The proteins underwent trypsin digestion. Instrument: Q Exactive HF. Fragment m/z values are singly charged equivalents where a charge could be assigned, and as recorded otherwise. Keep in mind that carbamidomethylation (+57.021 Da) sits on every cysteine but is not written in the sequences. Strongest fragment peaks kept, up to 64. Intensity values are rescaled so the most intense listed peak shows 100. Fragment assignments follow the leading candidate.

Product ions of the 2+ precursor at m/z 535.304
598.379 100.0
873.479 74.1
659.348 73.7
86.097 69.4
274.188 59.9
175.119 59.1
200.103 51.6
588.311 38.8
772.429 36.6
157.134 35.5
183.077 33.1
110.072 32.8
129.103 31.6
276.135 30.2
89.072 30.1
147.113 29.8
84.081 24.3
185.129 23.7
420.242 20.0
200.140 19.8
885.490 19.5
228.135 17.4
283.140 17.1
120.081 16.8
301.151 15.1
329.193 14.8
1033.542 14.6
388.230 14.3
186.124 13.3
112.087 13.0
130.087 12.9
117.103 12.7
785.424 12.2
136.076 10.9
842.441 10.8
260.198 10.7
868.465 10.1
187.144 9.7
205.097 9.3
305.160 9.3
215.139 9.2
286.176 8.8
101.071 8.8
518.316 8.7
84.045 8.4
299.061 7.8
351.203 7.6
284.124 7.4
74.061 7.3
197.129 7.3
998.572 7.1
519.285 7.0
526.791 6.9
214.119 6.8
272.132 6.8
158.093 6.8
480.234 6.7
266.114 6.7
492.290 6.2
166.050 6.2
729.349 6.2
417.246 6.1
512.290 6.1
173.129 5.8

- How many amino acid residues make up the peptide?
  A total of 10 residues.

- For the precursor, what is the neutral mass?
  1068.593 Da [(m/z − 1.00728) × 2].

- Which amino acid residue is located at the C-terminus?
  Arginine (R).

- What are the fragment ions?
  74.06 → immonium T
86.10 → immonium L/I
112.09 → immonium R-NH3
157.13 → a2
158.09 → y1-NH3
175.12 → y1
185.13 → b2
286.18 → b3
329.19 → y3
526.79 → precursor-NH3++
598.38 → y5
868.47 → y8-NH3
885.49 → y8
998.57 → y9

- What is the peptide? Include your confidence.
  ALTADIRPGR
Conf.: 90%
Next best: n/a

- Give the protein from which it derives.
  Formate dehydrogenase-O major subunit (fdoG, A0ABY3ZCY6), residues 1043 to 1052.

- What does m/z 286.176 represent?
  The annotation at m/z 286.176 is b3, which stands for the first 3 residues (ALT), charge 1+.

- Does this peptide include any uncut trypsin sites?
  No site was missed.